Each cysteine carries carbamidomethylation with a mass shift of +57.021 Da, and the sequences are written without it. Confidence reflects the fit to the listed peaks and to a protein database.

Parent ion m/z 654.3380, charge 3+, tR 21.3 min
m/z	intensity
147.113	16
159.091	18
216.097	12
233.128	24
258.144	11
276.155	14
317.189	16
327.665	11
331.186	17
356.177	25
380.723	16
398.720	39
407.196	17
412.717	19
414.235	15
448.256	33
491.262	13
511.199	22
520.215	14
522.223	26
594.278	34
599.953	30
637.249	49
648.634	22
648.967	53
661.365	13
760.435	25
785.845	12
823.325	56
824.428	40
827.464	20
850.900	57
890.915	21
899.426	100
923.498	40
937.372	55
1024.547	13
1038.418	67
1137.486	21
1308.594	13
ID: no peptide assigned

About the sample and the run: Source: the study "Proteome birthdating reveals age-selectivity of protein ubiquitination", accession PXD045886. Derived from Homo sapiens. Sample conditions: treatment: vehicle (DMSO). Protease used: trypsin. Spectra were recorded on Orbitrap Fusion Lumos using HCD fragmentation.